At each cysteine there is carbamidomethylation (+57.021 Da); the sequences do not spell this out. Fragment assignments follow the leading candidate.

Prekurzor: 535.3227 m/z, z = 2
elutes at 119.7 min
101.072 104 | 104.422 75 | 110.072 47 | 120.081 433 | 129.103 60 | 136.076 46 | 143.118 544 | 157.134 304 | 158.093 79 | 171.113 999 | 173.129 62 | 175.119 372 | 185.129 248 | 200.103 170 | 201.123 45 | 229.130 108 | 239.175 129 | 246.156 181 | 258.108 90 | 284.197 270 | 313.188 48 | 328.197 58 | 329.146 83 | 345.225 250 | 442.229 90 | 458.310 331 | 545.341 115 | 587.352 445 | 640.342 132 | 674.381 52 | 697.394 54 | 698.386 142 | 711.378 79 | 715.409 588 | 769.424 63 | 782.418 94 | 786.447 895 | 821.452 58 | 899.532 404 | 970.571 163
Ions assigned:
Q immonium	101.072
a2	143.118
internal-AL-CO	157.134
y1-NH3	158.093
b2	171.113
y1	175.119
internal-AL	185.129
internal-AQ	200.103
y2-NH3	229.130
y2	246.156
internal-QE	258.108
b3	284.197
internal-LAQ	313.188
y3-NH3	328.197
internal-AQE	329.146
y3	345.225
internal-LAQE	442.229
y4	458.310
y5	587.352
y6-H2O	697.394
y6-NH3	698.386
y6	715.409
y7-NH3	769.424
y7	786.447
y8	899.532
y9	970.571
Peptide call: VALAQEIVAR
Chance of being right: 99%
Alternative assignments: -
Modified residues: none
Organism: Bordetella bronchiseptica
Precursor neutral mass: 1068.631 Da

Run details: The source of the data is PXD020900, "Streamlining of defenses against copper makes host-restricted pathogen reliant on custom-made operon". organism=Bordetella bronchiseptica. Sample conditions: material: cells; medium: Stainer-Scholte medium. The digesting enzyme was trypsin. Instrument of acquisition: Q Exactive.